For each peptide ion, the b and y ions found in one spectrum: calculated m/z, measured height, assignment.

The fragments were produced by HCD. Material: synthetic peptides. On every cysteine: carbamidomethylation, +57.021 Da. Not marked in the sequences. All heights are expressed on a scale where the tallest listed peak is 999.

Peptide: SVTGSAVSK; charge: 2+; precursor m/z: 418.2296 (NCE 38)
[
[147.113, 370] "y1"
[187.108, 559] "b2"
[234.145, 999] "y2"
[288.155, 10] "b3"
[325.179, 20] "y7^2+"
[333.213, 370] "y3"
[345.177, 40] "b4"
[404.250, 170] "y4"
[491.282, 170] "y5"
[503.246, 30] "b6"
[548.304, 330] "y6"
[649.352, 649] "y7"
]

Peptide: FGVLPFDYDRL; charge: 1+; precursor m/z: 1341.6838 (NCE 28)
[
[288.203, 639] "y2"
[304.166, 40] "b3"
[403.230, 40] "y3"
[417.250, 20] "b4"
[566.293, 999] "y4"
[661.371, 30] "b6"
[681.320, 50] "y5"
[925.441, 120] "y7"
[1038.526, 40] "y8"
[1137.594, 40] "y9"
[1210.589, 160] "b10"
]

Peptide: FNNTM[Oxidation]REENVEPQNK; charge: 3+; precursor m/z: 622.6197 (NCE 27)
[
[147.113, 30] "y1"
[243.637, 40] "y4^2+"
[261.156, 100] "y2"
[262.119, 440] "b2"
[357.693, 10] "y6^2+"
[376.162, 50] "b3"
[389.214, 20] "y3"
[390.677, 20] "b6^2+"
[455.198, 40] "b7^2+"
[477.209, 20] "b4"
[486.267, 819] "y4"
[519.719, 100] "b8^2+"
[576.741, 230] "b9^2+"
[615.310, 340] "y5"
[621.807, 130] "y10^2+"
[626.275, 130] "b10^2+"
[690.796, 80] "b11^2+"
[695.325, 190] "y11^2+"
[714.378, 180] "y6"
[745.849, 350] "y12^2+"
[802.870, 999] "y13^2+"
[828.421, 220] "y7"
[859.892, 440] "y14^2+"
[909.388, 20] "b7"
[957.464, 40] "y8"
[1038.431, 30] "b8"
[1086.506, 10] "y9"
[1152.474, 40] "b9"
[1251.542, 20] "b10"
[1380.585, 30] "b11"
]

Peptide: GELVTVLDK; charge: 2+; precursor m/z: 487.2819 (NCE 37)
[
[147.113, 310] "y1"
[187.071, 999] "b2"
[262.140, 709] "y2"
[300.155, 320] "b3"
[375.224, 799] "y3"
[399.224, 10] "b4"
[474.292, 270] "y4"
[575.340, 869] "y5"
[674.408, 490] "y6"
[787.492, 230] "y7"
]

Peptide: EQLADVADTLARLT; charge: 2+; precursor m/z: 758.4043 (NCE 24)
[
[120.066, 20] "y1"
[233.150, 110] "y2"
[258.108, 679] "b2"
[371.193, 330] "b3"
[389.251, 290] "y3"
[442.230, 140] "b4"
[460.288, 310] "y4"
[557.257, 100] "b5"
[573.372, 160] "y5"
[629.854, 60] "y12^2+"
[642.333, 290] "b12^2+"
[656.325, 210] "b6"
[674.420, 230] "y6"
[693.883, 20] "y13^2+"
[698.875, 180] "b13^2+"
[727.362, 90] "b7"
[789.446, 460] "y7"
[860.484, 999] "y8"
[943.437, 30] "b9"
[959.552, 300] "y9"
[1074.579, 539] "y10"
[1127.558, 40] "b11"
[1145.616, 440] "y11"
[1258.700, 340] "y12"
[1283.659, 30] "b12"
]

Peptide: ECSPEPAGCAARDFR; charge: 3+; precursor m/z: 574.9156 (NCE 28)
[
[290.081, 100] "b2"
[322.187, 300] "y2"
[377.113, 40] "b3"
[476.725, 50] "y8^2+"
[512.243, 30] "y9^2+"
[560.769, 919] "y10^2+"
[625.291, 120] "y11^2+"
[673.817, 999] "y12^2+"
[717.333, 689] "y13^2+"
[797.348, 20] "y14^2+"
]

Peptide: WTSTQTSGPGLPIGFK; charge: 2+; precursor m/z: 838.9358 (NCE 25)
[
[147.113, 110] "y1"
[288.134, 230] "b2"
[294.181, 30] "y2"
[351.203, 260] "y3"
[375.166, 20] "b3"
[464.287, 30] "y4"
[476.214, 60] "b4"
[561.340, 999] "y5"
[601.332, 70] "y12^2+"
[604.273, 110] "b5"
[674.424, 30] "y6"
[695.372, 130] "y14^2+"
[705.320, 30] "b6"
[731.445, 30] "y7"
[745.896, 150] "y15^2+"
[792.352, 30] "b7"
[828.498, 360] "y8"
[849.374, 30] "b8"
[885.519, 529] "y9"
[972.551, 549] "y10"
[1073.599, 679] "y11"
[1116.532, 170] "b11"
[1201.658, 260] "y12"
[1302.705, 160] "y13"
[1326.669, 80] "b13"
[1389.737, 360] "y14"
[1490.785, 60] "y15"
[1530.759, 30] "b15"
]

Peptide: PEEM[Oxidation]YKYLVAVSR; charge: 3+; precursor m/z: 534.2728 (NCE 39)
[
[175.119, 290] "y1"
[227.103, 280] "b2"
[262.151, 110] "y2"
[356.145, 220] "b3"
[361.219, 210] "y3"
[432.257, 959] "y4"
[468.287, 30] "y8^2+"
[479.205, 70] "b7^2+"
[503.181, 230] "b4"
[531.325, 999] "y5"
[535.747, 20] "b8^2+"
[549.819, 20] "y9^2+"
[623.337, 20] "y10^2+"
[644.409, 679] "y6"
[666.244, 110] "b5"
[687.858, 10] "y11^2+"
[752.379, 30] "y12^2+"
[794.339, 70] "b6"
[807.472, 529] "y7"
[935.567, 100] "y8"
[957.402, 20] "b7"
[1098.631, 60] "y9"
]

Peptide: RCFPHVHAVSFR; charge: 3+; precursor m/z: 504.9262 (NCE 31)
[
[175.119, 128] "y1"
[281.134, 21] "b4^2+"
[290.166, 21] "y5^2+"
[317.139, 21] "b2"
[349.663, 786] "b5^2+"
[358.696, 999] "y6^2+"
[399.197, 128] "b6^2+"
[408.230, 191] "y7^2+"
[409.219, 128] "y3"
[464.207, 276] "b3"
[467.727, 213] "b7^2+"
[476.759, 21] "y8^2+"
[503.245, 149] "b8^2+"
[508.288, 404] "y4"
[525.286, 42] "y9^2+"
[552.780, 42] "b9^2+"
[561.260, 85] "b4"
[579.325, 914] "y5"
[596.296, 21] "b10^2+"
[678.835, 21] "y11^2+"
[698.319, 468] "b5"
[716.384, 808] "y6"
[797.388, 446] "b6"
[815.452, 128] "y7"
[952.511, 21] "y8"
]

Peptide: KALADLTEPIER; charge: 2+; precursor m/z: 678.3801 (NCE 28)
[
[175.119, 220] "y1"
[200.139, 260] "b2"
[313.223, 270] "b3"
[384.261, 300] "b4"
[499.287, 340] "b5"
[514.298, 699] "y4"
[578.814, 30] "y10^2+"
[612.372, 240] "b6"
[643.341, 350] "y5"
[713.419, 90] "b7"
[744.389, 829] "y6"
[842.462, 250] "b8"
[857.473, 769] "y7"
[972.500, 979] "y8"
[1043.537, 999] "y9"
[1052.599, 20] "b10"
[1156.621, 879] "y10"
[1181.641, 100] "b11"
[1227.658, 769] "y11"
]

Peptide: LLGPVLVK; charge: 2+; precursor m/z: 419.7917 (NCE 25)
[
[147.113, 20] "y1"
[227.175, 210] "b2"
[246.181, 20] "y2"
[284.197, 20] "b3"
[306.708, 10] "y6^2+"
[359.265, 20] "y3"
[363.250, 20] "y7^2+"
[555.386, 50] "y5"
[612.408, 999] "y6"
[725.492, 240] "y7"
]

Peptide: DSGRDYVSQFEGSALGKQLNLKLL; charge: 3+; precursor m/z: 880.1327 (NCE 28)
[
[245.186, 599] "y2"
[373.281, 599] "y3"
[578.257, 399] "b10^2+"
[642.778, 399] "b11^2+"
[671.289, 200] "b12^2+"
[793.348, 999] "b7"
[963.453, 200] "b18^2+"
[1008.438, 799] "b9"
[1019.995, 399] "b19^2+"
[1026.667, 399] "y9"
[1077.016, 599] "b20^2+"
[1133.559, 599] "b21^2+"
[1155.506, 200] "b10"
[1197.606, 399] "b22^2+"
]

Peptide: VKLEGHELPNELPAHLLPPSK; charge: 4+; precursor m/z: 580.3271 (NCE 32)
[
[147.113, 90] "y1"
[228.171, 140] "b2"
[234.145, 40] "y2"
[331.198, 130] "y3"
[332.692, 90] "b6^2+"
[341.255, 30] "b3"
[396.242, 170] "y7^2+"
[397.214, 270] "b7^2+"
[428.250, 999] "y4"
[431.761, 20] "y8^2+"
[453.756, 130] "b8^2+"
[471.601, 260] "y13^3+"
[480.287, 280] "y9^2+"
[502.282, 20] "b9^2+"
[509.296, 10] "y14^3+"
[536.829, 100] "y10^2+"
[541.334, 160] "y5"
[559.304, 50] "b10^2+"
[593.325, 70] "b16^3+"
[597.997, 40] "y16^3+"
[601.351, 20] "y11^2+"
[617.004, 50] "y17^3+"
[623.825, 140] "b11^2+"
[631.019, 20] "b17^3+"
[654.419, 110] "y6"
[658.372, 70] "y12^2+"
[660.018, 40] "y18^3+"
[664.378, 90] "b6"
[680.367, 130] "b12^2+"
[697.713, 220] "y19^3+"
[706.898, 370] "y13^2+"
[740.411, 60] "y20^3+"
[763.440, 40] "y14^2+"
[791.477, 70] "y7"
[793.420, 120] "b7"
[827.962, 10] "y15^2+"
[832.941, 70] "b15^2+"
[862.515, 30] "y8"
[889.483, 30] "b16^2+"
[896.491, 30] "y16^2+"
[906.504, 140] "b8"
[925.002, 10] "y17^2+"
[946.025, 30] "b17^2+"
[959.567, 370] "y9"
[1072.651, 30] "y10"
[1201.694, 20] "y11"
[1315.737, 10] "y12"
[1359.727, 10] "b12"
]